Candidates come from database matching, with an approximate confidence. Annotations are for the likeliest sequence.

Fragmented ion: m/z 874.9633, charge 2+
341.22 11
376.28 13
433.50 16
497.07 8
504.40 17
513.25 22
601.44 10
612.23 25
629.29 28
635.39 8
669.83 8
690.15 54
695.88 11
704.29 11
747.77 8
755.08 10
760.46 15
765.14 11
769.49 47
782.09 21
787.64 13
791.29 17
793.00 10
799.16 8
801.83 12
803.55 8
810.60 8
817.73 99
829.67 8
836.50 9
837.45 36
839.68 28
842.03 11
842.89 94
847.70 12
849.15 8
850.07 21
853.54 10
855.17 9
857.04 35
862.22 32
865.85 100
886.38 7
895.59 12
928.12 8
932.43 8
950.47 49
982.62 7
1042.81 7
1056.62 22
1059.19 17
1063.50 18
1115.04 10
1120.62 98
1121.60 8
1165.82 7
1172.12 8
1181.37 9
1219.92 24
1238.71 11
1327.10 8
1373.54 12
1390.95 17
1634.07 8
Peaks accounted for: 376.28 is y1 +K(tmt); 433.50 is y2 +G; 504.40 is y3 +A; 690.15 is y5 +GE; 837.45 is y6 +M(ox); 950.47 is y7 +L; 1063.50 is y8 +L; 1120.62 is y9 +G; 1219.92 is y10 +V; 1390.95 is y12 +GN; 695.88 is y12²⁺; 769.49 is y13²⁺ +F; 817.73 is y14²⁺ +P; 629.29 is b6; 1373.54 is b14; 932.43 is y7-H2O; 341.22 is b3-H2O; 513.25 is b5-NH3; 612.23 is b6-NH3; 895.59 is b9-NH3; 601.44 is a6 or y10-H2O²⁺; 865.85 is precursor-H2O²⁺; 1121.60 is y9 isotope
Best candidate: NPFGNVGLLM(ox)GEAGK(tmt) [near certain, 99%]
Monoisotopic mass: 1747.9130 Da
Precursor error: -0.5 ppm
From protein: Very long-chain specific acyl-CoA dehydrogenase, mitochondrial (Acadvl, P50544)
Species: Mus musculus
Observed mass: 1747.912 Da
Residues the ladder does not order: G4-N5, G11-E12

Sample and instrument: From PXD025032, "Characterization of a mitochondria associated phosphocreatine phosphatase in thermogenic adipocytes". The specimen is from Mus musculus. Adipose tissue lysed in SDS buffer, reduced, alkylated, methanol/chloroform precipitated, Lys-C/trypsin digested, C18 cleanup, TMTpro labelled and pooled, basic pH reversed-phase fractionation, LC-MS on Orbitrap Fusion Lumos. The sample was digested using trypsin. Note that the data were acquired on Orbitrap Fusion Lumos with CID fragmentation. The fragment scans are low resolution (about ±0.5 m/z).